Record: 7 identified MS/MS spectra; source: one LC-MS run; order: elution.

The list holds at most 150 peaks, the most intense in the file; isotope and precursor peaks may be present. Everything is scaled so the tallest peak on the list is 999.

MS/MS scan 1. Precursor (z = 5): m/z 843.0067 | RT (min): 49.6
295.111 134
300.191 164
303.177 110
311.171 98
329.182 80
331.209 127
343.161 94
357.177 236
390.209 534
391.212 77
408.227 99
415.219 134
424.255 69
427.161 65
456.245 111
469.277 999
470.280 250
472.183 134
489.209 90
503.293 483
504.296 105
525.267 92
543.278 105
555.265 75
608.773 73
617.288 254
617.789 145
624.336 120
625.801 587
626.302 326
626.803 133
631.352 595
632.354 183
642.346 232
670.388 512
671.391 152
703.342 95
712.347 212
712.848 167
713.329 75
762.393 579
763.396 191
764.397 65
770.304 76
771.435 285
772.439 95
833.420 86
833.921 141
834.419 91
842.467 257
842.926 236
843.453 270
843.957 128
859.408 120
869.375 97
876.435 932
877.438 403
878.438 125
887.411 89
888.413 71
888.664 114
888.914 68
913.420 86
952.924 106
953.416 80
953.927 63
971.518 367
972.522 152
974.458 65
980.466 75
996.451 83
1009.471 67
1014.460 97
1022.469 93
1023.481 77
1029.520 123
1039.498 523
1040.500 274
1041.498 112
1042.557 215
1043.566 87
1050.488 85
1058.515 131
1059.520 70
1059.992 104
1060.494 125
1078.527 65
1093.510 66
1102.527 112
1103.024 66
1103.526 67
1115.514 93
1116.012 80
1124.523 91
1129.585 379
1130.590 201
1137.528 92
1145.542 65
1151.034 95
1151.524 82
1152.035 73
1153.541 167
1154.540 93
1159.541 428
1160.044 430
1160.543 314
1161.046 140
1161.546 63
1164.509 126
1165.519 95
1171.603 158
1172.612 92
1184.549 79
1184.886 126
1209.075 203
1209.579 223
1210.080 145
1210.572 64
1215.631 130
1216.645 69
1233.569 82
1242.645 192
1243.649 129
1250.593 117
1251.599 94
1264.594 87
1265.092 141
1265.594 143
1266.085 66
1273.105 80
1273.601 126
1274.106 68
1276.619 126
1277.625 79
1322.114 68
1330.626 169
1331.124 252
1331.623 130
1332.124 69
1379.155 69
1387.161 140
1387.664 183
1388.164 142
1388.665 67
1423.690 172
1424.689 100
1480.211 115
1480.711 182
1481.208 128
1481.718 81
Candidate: SVLDQVAQTLGQHQDVSANVVGHTDSTGNPNYNMQLSQR via the M+2 peak
Probability: 85%
Share of listed intensity explained: 40%
Protein: OmpA family protein (H16_A2944, Q0K7K1)
Annotated peaks:
b3	300.191
y2	303.177
internal QLS-H2O	311.171
internal QLS	329.182
internal DQV	343.161
internal LDQ	357.177
y3	390.209
y3+i	391.212
b4	415.219
internal VLDQ	456.245
internal NPNY	489.209
y4	503.293
y4+i	504.296
b5-H2O	525.267
b5	543.278
y10-NH3^2	617.288
y10-NH3^2+i	617.789
b6-H2O	624.336
y10^2	625.801
y10^2+i	626.302
y10^2+2i	626.803
y5	631.352
y5+i	632.354
b6	642.346
y6	762.393
y6+i	763.396
y6+2i	764.397
y7-NH3	859.408
y7	876.435
y7+i	877.438
y7+2i	878.438
y8-NH3	1022.469
y8-NH3+i	1023.481
y8	1039.498
y8+i	1040.500
y8+2i	1041.498
y19^2	1059.992
y19^2+i	1060.494
y9	1153.541
y9+i	1154.540
y10-NH3	1233.569
y10	1250.593
y10+i	1251.599
b29^2	1480.211
b29^2+i	1480.711
b29^2+2i	1481.208
b29^2+3i	1481.718

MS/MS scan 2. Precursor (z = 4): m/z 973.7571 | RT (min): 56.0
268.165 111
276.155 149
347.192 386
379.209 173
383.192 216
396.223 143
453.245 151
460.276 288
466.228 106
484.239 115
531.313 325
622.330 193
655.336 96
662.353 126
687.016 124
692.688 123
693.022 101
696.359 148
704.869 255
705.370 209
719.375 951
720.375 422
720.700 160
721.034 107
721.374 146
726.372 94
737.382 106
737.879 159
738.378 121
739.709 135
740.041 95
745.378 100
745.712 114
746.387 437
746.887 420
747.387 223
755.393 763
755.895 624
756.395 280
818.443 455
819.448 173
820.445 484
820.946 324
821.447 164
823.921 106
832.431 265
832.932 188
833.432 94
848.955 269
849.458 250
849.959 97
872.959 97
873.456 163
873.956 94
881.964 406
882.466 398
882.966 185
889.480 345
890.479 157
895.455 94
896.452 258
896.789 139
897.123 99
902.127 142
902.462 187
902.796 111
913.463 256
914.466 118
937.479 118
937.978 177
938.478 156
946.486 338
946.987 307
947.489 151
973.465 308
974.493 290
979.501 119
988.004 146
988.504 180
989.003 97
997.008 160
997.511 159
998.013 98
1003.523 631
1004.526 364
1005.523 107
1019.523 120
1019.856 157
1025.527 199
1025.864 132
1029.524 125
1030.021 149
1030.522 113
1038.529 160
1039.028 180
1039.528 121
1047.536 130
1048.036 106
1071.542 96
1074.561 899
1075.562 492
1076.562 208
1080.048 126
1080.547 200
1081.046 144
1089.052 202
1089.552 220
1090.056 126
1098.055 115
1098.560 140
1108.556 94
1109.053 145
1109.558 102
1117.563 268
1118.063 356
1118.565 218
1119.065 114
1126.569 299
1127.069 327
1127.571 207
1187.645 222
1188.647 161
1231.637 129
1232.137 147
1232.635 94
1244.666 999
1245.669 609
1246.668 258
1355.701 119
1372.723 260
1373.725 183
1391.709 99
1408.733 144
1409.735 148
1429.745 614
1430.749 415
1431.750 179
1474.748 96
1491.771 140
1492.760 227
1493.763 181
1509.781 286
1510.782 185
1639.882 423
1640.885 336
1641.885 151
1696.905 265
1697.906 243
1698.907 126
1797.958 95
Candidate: QLHAATPGHPELGVTPGVETTTGPLGQGLANAVGMALAEK via the M+1 peak
Probability: 99%
Share of listed intensity explained: 82%
Protein: Transketolase, chromosomal (cbbTC, P21725)
Annotated peaks:
internal GPL	268.165
y2	276.155
y3	347.192
b3	379.209
internal PGVE	383.192
internal PLGQ	396.223
internal PLGQG	453.245
y4	460.276
internal PGVET	484.239
y5	531.313
b6	622.330
b13^2	655.336
y6	662.353
b14-NH3^2	696.359
b14^2	704.869
b14^2+i	705.370
b15-H2O^2	746.387
b15-H2O^2+i	746.887
b15-H2O^2+2i	747.387
b15^2	755.393
b15^2+i	755.895
b15^2+2i	756.395
y8	818.443
y8+i	819.448
y17^2	820.445
y17^2+i	820.946
y17^2+2i	821.447
b17-NH3^2	823.921
b17^2	832.431
b17^2+i	832.932
b17^2+2i	833.432
y18^2	848.955
y18^2+i	849.458
y18^2+2i	849.959
b18-H2O^2	872.959
b18-NH3^2	873.456
b18-NH3^2+i	873.956
b18^2	881.964
b18^2+i	882.466
b18^2+2i	882.966
y9	889.480
y9+i	890.479
b9-H2O	895.455
b9-H2O+i	896.452
b28^3	902.127
b28^3+i	902.462
b28^3+2i	902.796
b9	913.463
b9+i	914.466
b19-H2O^2	937.479
b19-NH3^2	937.978
b19-NH3^2+i	938.478
b19^2	946.486
b19^2+i	946.987
b19^2+2i	947.489
b20-H2O^2	988.004
b20-H2O^2+i	988.504
b20-H2O^2+2i	989.003
b20^2	997.008
b20^2+i	997.511
b20^2+2i	998.013
y10	1003.523
y10+i	1004.526
y10+2i	1005.523
b21-H2O^2	1038.529
b21-H2O^2+i	1039.028
b21-H2O^2+2i	1039.528
b21^2	1047.536
b21^2+i	1048.036
y11	1074.561
y11+i	1075.562
y11+2i	1076.562
b22-H2O^2	1089.052
b22-H2O^2+i	1089.552
b22-H2O^2+2i	1090.056
b22^2	1098.055
b22^2+i	1098.560
b23-H2O^2	1117.563
b23-H2O^2+i	1118.063
b23-H2O^2+2i	1118.565
b23-H2O^2+3i	1119.065
b23^2	1126.569
b23^2+i	1127.069
b23^2+2i	1127.571
y12	1187.645
y12+i	1188.647
b25^2	1231.637
b25^2+i	1232.137
b25^2+2i	1232.635
y13	1244.666
y13+i	1245.669
y13+2i	1246.668
y14-NH3	1355.701
y14	1372.723
y14+i	1373.725
b14-NH3	1391.709
b14	1408.733
b14+i	1409.735
y15	1429.745
y15+i	1430.749
y15+2i	1431.750
b15-H2O	1491.771
b15-NH3	1492.760
b15-NH3+i	1493.763
b15	1509.781
b15+i	1510.782
y17	1639.882
y17+i	1640.885
y17+2i	1641.885
y18	1696.905
y18+i	1697.906
y18+2i	1698.907
y19	1797.958

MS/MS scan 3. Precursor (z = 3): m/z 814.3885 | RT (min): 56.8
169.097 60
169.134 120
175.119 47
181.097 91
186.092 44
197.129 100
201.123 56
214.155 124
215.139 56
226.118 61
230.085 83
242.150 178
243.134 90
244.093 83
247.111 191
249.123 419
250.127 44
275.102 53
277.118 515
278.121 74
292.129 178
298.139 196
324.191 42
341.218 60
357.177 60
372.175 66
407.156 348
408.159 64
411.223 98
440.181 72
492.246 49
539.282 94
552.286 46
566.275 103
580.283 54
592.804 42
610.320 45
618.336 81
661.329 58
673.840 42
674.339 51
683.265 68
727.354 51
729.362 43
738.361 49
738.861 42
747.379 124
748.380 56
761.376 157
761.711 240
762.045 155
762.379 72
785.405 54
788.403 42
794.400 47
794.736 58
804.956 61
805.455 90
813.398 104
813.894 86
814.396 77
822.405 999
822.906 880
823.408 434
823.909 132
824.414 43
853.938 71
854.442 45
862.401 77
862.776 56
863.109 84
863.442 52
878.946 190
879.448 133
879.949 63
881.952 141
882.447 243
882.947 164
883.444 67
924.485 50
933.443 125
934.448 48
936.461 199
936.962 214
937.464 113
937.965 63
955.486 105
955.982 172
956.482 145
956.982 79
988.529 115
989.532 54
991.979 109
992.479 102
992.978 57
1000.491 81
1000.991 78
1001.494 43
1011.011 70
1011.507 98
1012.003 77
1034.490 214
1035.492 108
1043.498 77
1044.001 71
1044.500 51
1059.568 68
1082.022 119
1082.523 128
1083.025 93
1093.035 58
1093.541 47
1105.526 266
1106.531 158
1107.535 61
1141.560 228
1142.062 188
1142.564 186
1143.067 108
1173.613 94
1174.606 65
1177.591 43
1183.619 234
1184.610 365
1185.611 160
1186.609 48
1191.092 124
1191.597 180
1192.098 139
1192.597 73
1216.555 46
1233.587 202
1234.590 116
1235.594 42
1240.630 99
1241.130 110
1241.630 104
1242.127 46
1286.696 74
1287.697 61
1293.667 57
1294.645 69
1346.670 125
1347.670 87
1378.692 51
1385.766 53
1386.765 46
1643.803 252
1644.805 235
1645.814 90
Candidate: FEYQDIPAELQATADEWREK via the M+2 peak
Probability: 99%
Share of listed intensity explained: 51%
Protein: Elongation factor G (fusA, Q0K611)
Annotated peaks:
a2	249.123
a2+i	250.127
b2	277.118
b2+i	278.121
internal PAE	298.139
internal QDI	357.177
internal YQD	407.156
internal YQD+i	408.159
internal IPAE	411.223
b3	440.181
internal PAELQ	539.282
internal PAELQA	610.320
y4	618.336
y11^2	673.840
y11^2+i	674.339
b5	683.265
y5-H2O	729.362
y12^2	738.361
y12^2+i	738.861
y5	747.379
y5+i	748.380
y14^2	822.405
y14^2+i	822.906
y14^2+2i	823.408
y14^2+3i	823.909
y6	862.401
y15^2	878.946
y15^2+i	879.448
y15^2+2i	879.949
y7	933.443
y7+i	934.448
y16^2	936.461
y16^2+i	936.962
y16^2+2i	937.464
y16^2+3i	937.965
y17-NH3^2	991.979
y17-NH3^2+i	992.479
y17-NH3^2+2i	992.978
y17^2	1000.491
y17^2+i	1000.991
y17^2+2i	1001.494
y8	1034.490
y8+i	1035.492
y18^2	1082.022
y18^2+i	1082.523
y18^2+2i	1083.025
y9	1105.526
y9+i	1106.531
y9+2i	1107.535
y10-NH3	1216.555
y10	1233.587
y10+i	1234.590
y10+2i	1235.594
y11	1346.670
y11+i	1347.670
y14	1643.803
y14+i	1644.805
y14+2i	1645.814

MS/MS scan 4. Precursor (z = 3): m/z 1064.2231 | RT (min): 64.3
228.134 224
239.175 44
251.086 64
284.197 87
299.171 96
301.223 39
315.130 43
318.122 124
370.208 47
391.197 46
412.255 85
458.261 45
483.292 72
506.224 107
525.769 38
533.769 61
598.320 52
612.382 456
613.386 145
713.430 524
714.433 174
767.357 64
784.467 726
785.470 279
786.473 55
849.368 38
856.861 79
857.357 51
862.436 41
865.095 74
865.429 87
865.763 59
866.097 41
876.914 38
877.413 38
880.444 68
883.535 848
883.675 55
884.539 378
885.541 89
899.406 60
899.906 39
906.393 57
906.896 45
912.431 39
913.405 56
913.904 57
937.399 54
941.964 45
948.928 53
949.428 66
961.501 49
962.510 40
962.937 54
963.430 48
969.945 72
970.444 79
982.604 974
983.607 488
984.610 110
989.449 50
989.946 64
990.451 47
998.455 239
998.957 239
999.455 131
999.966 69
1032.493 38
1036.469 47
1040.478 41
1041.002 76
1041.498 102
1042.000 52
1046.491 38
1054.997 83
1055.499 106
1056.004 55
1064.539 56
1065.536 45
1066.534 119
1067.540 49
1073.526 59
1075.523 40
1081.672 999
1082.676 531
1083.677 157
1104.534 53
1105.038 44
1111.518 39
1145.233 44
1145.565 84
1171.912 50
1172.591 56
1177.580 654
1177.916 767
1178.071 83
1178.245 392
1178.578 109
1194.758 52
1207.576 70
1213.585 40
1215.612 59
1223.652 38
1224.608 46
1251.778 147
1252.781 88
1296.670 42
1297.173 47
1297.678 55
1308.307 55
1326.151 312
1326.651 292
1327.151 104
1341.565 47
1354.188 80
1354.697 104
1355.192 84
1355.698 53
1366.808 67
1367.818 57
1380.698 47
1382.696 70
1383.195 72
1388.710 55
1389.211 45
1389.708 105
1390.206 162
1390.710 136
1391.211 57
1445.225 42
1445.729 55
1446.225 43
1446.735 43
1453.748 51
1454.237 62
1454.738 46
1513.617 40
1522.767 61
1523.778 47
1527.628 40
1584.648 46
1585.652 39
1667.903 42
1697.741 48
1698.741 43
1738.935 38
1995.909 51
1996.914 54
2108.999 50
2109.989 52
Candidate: LAVQADFEQAVAHAADDADGIVVVATPVAGLR via the M+1 peak
Probability: 99%
Share of listed intensity explained: 64%
Protein: Glycerol-3-phosphate dehydrogenase [NAD(P)+] (gpsA, Q0KET4)
Annotated peaks:
internal VQ	228.134
b3	284.197
internal AVQ	299.171
internal QAD	315.130
internal AVQA	370.208
b4	412.255
b5	483.292
b6	598.320
y6	612.382
y6+i	613.386
y7	713.430
y7+i	714.433
y8	784.467
y8+i	785.470
y8+2i	786.473
b17^2	876.914
b17^2+i	877.413
y9	883.535
y9+i	884.539
y9+2i	885.541
b18^2	912.431
b19^2	969.945
b19^2+i	970.444
y10	982.604
y10+i	983.607
y10+2i	984.610
b20-H2O^2	989.449
b20-H2O^2+i	989.946
b20-H2O^2+2i	990.451
b20^2	998.455
b20^2+i	998.957
b20^2+2i	999.455
b21-NH3^2	1046.491
b21^2	1054.997
b21^2+i	1055.499
b21^2+2i	1056.004
b10	1073.526
y11	1081.672
y11+i	1082.676
y11+2i	1083.677
b22^2	1104.534
b22^2+i	1105.038
b11	1172.591
y12	1194.758
y13	1251.778
y13+i	1252.781
y26^2	1296.670
y26^2+i	1297.173
y26^2+2i	1297.678
y27^2	1354.188
y27^2+i	1354.697
y27^2+2i	1355.192
y27^2+3i	1355.698
y14	1366.808
y14+i	1367.818
b13	1380.698
y28^2	1389.708
y28^2+i	1390.206
y28^2+2i	1390.710
y28^2+3i	1391.211
y29-NH3^2	1445.225
y29-NH3^2+i	1445.729
y29-NH3^2+2i	1446.225
y29-NH3^2+3i	1446.735
y29^2	1453.748
y29^2+i	1454.237
y29^2+2i	1454.738
b15	1522.767
b15+i	1523.778
y17	1667.903
y18	1738.935
b20	1995.909
b20+i	1996.914
b21	2108.999
b21+i	2109.989

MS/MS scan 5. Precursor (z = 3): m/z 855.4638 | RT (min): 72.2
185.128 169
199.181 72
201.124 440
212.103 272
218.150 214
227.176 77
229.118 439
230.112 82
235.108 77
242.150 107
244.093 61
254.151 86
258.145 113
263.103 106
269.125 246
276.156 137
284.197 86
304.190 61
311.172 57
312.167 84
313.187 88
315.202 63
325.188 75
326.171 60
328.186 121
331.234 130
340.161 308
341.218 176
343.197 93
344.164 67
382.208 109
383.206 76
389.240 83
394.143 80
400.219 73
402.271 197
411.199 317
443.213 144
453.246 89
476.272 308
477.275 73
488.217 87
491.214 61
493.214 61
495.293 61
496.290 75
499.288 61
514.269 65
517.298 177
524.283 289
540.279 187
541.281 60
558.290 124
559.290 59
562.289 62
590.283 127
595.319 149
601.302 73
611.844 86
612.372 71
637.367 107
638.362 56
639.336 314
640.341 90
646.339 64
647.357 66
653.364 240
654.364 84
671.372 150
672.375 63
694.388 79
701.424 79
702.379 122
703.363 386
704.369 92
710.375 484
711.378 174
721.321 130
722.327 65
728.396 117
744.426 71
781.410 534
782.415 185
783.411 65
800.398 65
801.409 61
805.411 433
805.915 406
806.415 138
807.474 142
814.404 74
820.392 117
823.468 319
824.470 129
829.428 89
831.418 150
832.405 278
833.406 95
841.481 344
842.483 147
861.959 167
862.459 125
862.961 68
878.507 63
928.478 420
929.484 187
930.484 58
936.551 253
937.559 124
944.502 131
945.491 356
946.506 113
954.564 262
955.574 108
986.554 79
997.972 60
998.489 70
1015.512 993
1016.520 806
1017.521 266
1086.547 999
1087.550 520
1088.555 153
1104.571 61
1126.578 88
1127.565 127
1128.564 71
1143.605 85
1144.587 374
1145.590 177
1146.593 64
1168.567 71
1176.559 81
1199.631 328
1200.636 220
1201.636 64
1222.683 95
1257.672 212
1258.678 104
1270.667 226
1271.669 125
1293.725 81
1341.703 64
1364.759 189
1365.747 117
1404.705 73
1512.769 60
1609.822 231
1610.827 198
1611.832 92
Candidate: GTALGSALGILPGGGAALASFAAYSLEK via the M+1 peak
Probability: 99%
Share of listed intensity explained: 65%
Protein: Conserved hypothetical membrane protein (H16_B2053, Q0JZI9)
Annotated peaks:
internal AL	185.128
internal IL-CO	199.181
internal SL	201.124
b3-H2O	212.103
internal IL	227.176
b3	230.112
internal SF	235.108
internal ALG	242.150
y2-H2O	258.145
internal PGGG	269.125
y2	276.156
internal LGI	284.197
internal GAAL	313.187
a4	315.202
b4-H2O	325.188
internal PGGGA	340.161
b4	343.197
b5-H2O	382.208
y3	389.240
b5	400.219
internal PGGGAA	411.199
y4	476.272
y4+i	477.275
b7-H2O	540.279
b7-H2O+i	541.281
b7	558.290
b7+i	559.290
y5	639.336
y5+i	640.341
b8-H2O	653.364
b8-H2O+i	654.364
b8	671.372
b8+i	672.375
y6	710.375
y6+i	711.378
b9	728.396
y7	781.410
y7+i	782.415
y7+2i	783.411
y17^2	805.411
y17^2+i	805.915
y17^2+2i	806.415
b10-H2O	823.468
b10-H2O+i	824.470
b10	841.481
b10+i	842.483
y18^2	861.959
y18^2+i	862.459
y18^2+2i	862.961
y8	928.478
y8+i	929.484
y8+2i	930.484
b11-H2O	936.551
b11-H2O+i	937.559
b11	954.564
b11+i	955.574
y9-NH3	998.489
y9	1015.512
y9+i	1016.520
y9+2i	1017.521
y10	1086.547
y10+i	1087.550
y10+2i	1088.555
y11	1199.631
y11+i	1200.636
y11+2i	1201.636
b15	1222.683
y12	1270.667
y12+i	1271.669
b16	1293.725
y13	1341.703
b17	1364.759
y16	1512.769
y17	1609.822
y17+i	1610.827
y17+2i	1611.832

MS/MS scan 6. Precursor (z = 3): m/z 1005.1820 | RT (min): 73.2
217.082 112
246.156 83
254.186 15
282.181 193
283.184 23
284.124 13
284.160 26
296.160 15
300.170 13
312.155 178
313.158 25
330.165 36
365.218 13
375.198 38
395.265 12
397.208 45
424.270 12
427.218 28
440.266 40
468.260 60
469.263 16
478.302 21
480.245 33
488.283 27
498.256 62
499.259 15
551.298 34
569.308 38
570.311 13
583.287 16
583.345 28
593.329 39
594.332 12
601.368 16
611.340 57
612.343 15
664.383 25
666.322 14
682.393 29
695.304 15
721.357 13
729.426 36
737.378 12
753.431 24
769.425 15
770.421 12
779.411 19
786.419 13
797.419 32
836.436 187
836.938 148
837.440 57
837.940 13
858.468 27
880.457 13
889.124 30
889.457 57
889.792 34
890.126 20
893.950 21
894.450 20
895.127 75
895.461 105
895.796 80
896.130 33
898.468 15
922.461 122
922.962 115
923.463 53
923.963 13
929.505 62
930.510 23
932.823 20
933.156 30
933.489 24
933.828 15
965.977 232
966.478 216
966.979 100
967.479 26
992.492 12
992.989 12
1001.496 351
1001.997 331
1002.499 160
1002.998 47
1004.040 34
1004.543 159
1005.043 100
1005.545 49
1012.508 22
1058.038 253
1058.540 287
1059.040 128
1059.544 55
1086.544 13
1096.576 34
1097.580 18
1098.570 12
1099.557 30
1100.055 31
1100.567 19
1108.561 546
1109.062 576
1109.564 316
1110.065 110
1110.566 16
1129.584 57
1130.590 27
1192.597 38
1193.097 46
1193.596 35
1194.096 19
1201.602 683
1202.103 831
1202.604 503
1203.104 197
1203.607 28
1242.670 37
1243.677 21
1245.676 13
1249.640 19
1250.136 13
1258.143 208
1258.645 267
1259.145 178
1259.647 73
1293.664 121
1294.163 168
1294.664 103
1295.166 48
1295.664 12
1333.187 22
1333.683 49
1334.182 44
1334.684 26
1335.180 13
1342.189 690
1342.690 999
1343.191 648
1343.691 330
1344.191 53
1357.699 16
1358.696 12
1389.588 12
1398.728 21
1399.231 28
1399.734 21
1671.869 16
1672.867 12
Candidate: DTLPALWTLASGDTGRDIAEAEQLLEAR via the M+1 peak
Probability: 99%
Share of listed intensity explained: 92%
Protein: Muconate cycloisomerase (catB1, Q7WWT7)
Annotated peaks:
b2	217.082
y2	246.156
internal LPA	282.181
internal LPA+i	283.184
internal LW	300.170
b3-H2O	312.155
b3-H2O+i	313.158
b3	330.165
y6^2	365.218
y3	375.198
internal LPAL	395.265
b4	427.218
internal PALW	468.260
internal PALW+i	469.263
b5-H2O	480.245
y4	488.283
b5	498.256
b5+i	499.259
internal PALWT	569.308
internal PALWT+i	570.311
a6	583.345
b6-H2O	593.329
b6-H2O+i	594.332
y5	601.368
b6	611.340
b6+i	612.343
internal PALWTL	682.393
y6	729.426
a7	769.425
a7+i	770.421
b7-H2O	779.411
b7	797.419
y15^2	836.436
y15^2+i	836.938
y15^2+2i	837.440
y15^2+3i	837.940
y7	858.468
b8-H2O	880.457
y16^2	893.950
y16^2+i	894.450
y25^3	895.127
y25^3+i	895.461
y25^3+2i	895.796
y25^3+3i	896.130
b8	898.468
y17^2	922.461
y17^2+i	922.962
y17^2+2i	923.463
y17^2+3i	923.963
y8	929.505
y8+i	930.510
y26^3	932.823
y26^3+i	933.156
y26^3+2i	933.489
y26^3+3i	933.828
y18^2	965.977
y18^2+i	966.478
y18^2+2i	966.979
y18^2+3i	967.479
y19-H2O^2	992.492
y19-H2O^2+i	992.989
y19^2	1001.496
y19^2+i	1001.997
y19^2+2i	1002.499
y19^2+3i	1002.998
y20^2	1058.038
y20^2+i	1058.540
y20^2+2i	1059.040
y20^2+3i	1059.544
y21-H2O^2	1099.557
y21-H2O^2+i	1100.055
y21^2	1108.561
y21^2+i	1109.062
y21^2+2i	1109.564
y21^2+3i	1110.065
y10	1129.584
y10+i	1130.590
y22-H2O^2	1192.597
y22-H2O^2+i	1193.097
y22-H2O^2+2i	1193.596
y22-H2O^2+3i	1194.096
y22^2	1201.602
y22^2+i	1202.103
y22^2+2i	1202.604
y22^2+3i	1203.104
y11	1242.670
y11+i	1243.677
y23-NH3^2	1249.640
y23-NH3^2+i	1250.136
y23^2	1258.143
y23^2+i	1258.645
y23^2+2i	1259.145
y23^2+3i	1259.647
y24^2	1293.664
y24^2+i	1294.163
y24^2+2i	1294.664
y24^2+3i	1295.166
y25-H2O^2	1333.187
y25-NH3^2	1333.683
y25-NH3^2+i	1334.182
y25-NH3^2+2i	1334.684
y25-NH3^2+3i	1335.180
y25^2	1342.189
y25^2+i	1342.690
y25^2+2i	1343.191
y25^2+3i	1343.691
y12	1357.699
y12+i	1358.696
y26^2	1398.728
y26^2+i	1399.231
y26^2+2i	1399.734
y15	1671.869
y15+i	1672.867

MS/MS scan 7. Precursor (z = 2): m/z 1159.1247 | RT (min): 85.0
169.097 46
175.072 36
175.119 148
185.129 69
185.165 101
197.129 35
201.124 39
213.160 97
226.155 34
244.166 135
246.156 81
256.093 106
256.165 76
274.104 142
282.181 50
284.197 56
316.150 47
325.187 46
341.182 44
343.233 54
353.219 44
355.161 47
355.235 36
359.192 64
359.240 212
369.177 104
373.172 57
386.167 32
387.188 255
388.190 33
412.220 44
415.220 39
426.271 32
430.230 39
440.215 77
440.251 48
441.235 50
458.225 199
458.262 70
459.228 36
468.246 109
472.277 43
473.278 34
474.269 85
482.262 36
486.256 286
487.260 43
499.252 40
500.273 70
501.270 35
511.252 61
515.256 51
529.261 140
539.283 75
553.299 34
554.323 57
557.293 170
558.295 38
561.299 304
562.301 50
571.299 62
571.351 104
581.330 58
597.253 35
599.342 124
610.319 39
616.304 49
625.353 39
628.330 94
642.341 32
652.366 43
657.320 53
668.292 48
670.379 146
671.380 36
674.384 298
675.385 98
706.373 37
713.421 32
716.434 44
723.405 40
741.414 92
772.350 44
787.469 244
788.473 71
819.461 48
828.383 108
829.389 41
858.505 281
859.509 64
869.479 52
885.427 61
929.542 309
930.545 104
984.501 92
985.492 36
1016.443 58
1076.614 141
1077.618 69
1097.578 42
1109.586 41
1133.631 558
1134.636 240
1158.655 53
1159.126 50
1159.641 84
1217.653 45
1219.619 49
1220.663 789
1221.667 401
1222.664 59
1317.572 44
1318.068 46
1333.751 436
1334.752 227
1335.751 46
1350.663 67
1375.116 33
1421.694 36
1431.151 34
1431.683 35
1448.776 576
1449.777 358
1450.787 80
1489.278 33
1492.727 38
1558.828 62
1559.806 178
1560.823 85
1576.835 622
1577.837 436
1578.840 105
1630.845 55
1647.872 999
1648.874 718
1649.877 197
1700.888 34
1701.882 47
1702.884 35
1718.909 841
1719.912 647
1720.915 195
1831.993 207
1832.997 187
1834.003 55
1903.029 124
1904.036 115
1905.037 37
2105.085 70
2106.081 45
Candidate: VLN(+0.98)SALAAQDLSGFAALLSDIAR
Probability: 98%
Share of listed intensity explained: 79%
Protein: Uncharacterized protein (H16_A1355, Q0KBX8)
Annotated peaks:
y1	175.119
internal AL	185.129
a2	185.165
internal LS	201.124
b2	213.160
y2	246.156
internal N(+0.98)SA-H2O	256.093
internal ALA	256.165
internal N(+0.98)SA	274.104
internal LN(+0.98)S	316.150
y3	359.240
internal DLSG	373.172
internal AAQD	386.167
internal LN(+0.98)SA	387.188
internal LN(+0.98)SA+i	388.190
b4	415.220
a5	458.262
b5-H2O	468.246
y4	474.269
b5	486.256
b5+i	487.260
y5	561.299
y5+i	562.301
b6-H2O	581.330
b6	599.342
b7-H2O	652.366
b7	670.379
b7+i	671.380
y6	674.384
y6+i	675.385
a8	713.421
b8-H2O	723.405
b8	741.414
y7	787.469
y7+i	788.473
y8	858.505
y8+i	859.509
b9	869.479
y9	929.542
y9+i	930.545
b10	984.501
y10	1076.614
y10+i	1077.618
b11	1097.578
y22^2	1109.586
y11	1133.631
y11+i	1134.636
p^2	1159.126
y12	1220.663
y12+i	1221.667
y12+2i	1222.664
y13	1333.751
y13+i	1334.752
y13+2i	1335.751
y14	1448.776
y14+i	1449.777
y14+2i	1450.787
y15-H2O	1558.828
y15-NH3	1559.806
y15	1576.835
y15+i	1577.837
y15+2i	1578.840
y16-NH3	1630.845
y16	1647.872
y16+i	1648.874
y16+2i	1649.877
y17-H2O	1700.888
y17-NH3	1701.882
y17-NH3+i	1702.884
y17	1718.909
y17+i	1719.912
y17+2i	1720.915
y18	1831.993
y18+i	1832.997
y18+2i	1834.003
y19	1903.029
y19+i	1904.036
y19+2i	1905.037
y21	2105.085
y21+i	2106.081

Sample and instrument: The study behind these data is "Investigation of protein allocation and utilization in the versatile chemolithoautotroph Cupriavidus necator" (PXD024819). The sample is from Cupriavidus necator H16. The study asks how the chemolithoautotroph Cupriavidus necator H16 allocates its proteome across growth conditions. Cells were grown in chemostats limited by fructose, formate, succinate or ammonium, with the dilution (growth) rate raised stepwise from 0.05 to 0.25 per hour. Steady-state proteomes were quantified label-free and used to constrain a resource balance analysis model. Sample details: strain: H16 (DSM 428); genome: GCA_000009285.2; material: whole cells; setting: chemostat steady state; medium: minimal medium, ammonium limitation (fructose carbon source); dilution rate: 0.20 per hour. The peptides come from proteins digested with trypsin. Acquisition details: instrument Q Exactive HF, fragmentation HCD.